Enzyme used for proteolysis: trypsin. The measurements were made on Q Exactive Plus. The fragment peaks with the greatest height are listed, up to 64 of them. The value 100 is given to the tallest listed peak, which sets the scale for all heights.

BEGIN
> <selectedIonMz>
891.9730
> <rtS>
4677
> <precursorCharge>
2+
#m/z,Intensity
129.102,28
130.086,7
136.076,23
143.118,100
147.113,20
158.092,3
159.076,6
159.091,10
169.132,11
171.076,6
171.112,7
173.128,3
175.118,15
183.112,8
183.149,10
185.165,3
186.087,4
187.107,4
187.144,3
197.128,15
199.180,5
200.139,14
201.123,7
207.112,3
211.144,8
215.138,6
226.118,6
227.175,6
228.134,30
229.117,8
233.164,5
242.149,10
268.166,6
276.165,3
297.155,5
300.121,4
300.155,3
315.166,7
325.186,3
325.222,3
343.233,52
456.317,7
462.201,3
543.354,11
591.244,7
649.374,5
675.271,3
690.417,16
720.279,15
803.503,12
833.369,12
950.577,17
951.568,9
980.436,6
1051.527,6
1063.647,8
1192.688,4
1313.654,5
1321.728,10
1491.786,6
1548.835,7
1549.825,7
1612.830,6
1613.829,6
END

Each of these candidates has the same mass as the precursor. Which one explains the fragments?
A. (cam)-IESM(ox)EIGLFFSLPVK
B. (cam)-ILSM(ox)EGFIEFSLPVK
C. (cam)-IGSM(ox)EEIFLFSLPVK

Best fit: C
A count of matched b and y ions gives 10 for A, 7 for B and 19 for C.

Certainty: highly likely
Peak assignments:
a1 143.118
y3 343.233
b2 228.134
y1-H2O 129.102
y1 147.113
y8 950.577
y6 690.417
b6 720.279
int. PV 197.128
a2 200.139
b7 833.369
y7 803.503
y5 543.354
int. PV-CO 169.132
int. LP-CO 183.149
y11 1321.728
int. SL-H2O 183.112
y9 1063.647
int. LP 211.144
y4 456.317
int. SL 201.123
y1-NH3 130.086
y14-CH4SO isotope 1549.825
b3 315.166
y14-CH4SO 1548.835
b5 591.244
b1 171.112
y14 isotope 1613.829
b8 980.436
y14 1612.830
b3-H2O 297.155
y10 1192.688
y3-H2O 325.222
int. SL-CO 173.128
b4 462.201